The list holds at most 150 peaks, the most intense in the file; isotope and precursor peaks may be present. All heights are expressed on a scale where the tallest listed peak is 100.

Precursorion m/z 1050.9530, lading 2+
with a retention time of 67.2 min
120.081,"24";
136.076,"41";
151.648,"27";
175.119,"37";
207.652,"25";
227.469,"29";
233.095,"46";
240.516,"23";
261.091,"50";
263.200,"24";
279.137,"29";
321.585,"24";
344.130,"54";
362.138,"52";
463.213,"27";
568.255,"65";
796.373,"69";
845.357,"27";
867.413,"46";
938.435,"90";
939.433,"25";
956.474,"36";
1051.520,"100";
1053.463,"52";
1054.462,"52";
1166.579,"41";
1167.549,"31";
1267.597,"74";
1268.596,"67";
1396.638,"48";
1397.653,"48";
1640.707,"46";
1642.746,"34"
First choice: METVDEETLDAALDFMDR (firm)
Matched intensity: 65%
Cleavages seen: 11 of 17
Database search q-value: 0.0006
Order taken from the database: M1-E2, D5-E6, T8-L9, L13-D14, F15-D17
Peak assignments: imm. F (120.081), y_1 (175.119), a_2 (233.095), b_2 (261.091), b_3-H2O (344.130), b_3 (362.138), y_4 (568.255), y_6 (796.373), y_7 (867.413), y_8 (938.435), y_8 isotope (939.433), y_9 (1053.463), y_9 isotope (1054.462), y_11 (1267.597), y_11 isotope (1268.596), y_12 (1396.638), y_12 isotope (1397.653), y_14 (1640.707)

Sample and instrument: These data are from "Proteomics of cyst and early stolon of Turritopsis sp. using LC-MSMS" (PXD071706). Recorded for this sample: organism: Turritopsis sp; material: cyst; treatment: mechanical injury. Proteins were cut into peptides with trypsin. Mass spectrometer: LTQ Orbitrap. Fragmentation method: HCD.